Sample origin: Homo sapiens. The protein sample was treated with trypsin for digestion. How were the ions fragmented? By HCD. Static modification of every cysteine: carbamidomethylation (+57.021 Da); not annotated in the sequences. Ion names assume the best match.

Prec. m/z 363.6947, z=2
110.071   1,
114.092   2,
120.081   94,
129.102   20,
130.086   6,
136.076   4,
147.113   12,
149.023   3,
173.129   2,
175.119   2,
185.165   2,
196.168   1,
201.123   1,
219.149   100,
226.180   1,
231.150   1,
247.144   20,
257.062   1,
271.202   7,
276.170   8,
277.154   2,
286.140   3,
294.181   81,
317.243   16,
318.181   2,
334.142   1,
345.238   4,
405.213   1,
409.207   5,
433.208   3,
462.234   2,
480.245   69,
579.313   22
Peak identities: 147.113 = y1, 294.181 = y2, 409.207 = y3, 480.245 = y4, 579.313 = y5, 247.144 = b2, 318.181 = b3, 433.208 = b4, 129.102 = y1-18, 130.086 = y1-17, 276.170 = y2-18, 277.154 = y2-17, 462.234 = y4-18, 219.149 = a2, 405.213 = a4, 286.140 = internal VAD, 334.142 = internal ADF, 120.081 = Imm-F
Best candidate: FVADFK (prob. 0.99)
Precursor error: +0.0 ppm
Protein: Vacuolar protein sorting-associated protein 53 homolog (VPS53, Q5VIR6)
Protein positions: 447-452
Protein's organism: Homo sapiens
Observed mass: 725.375 Da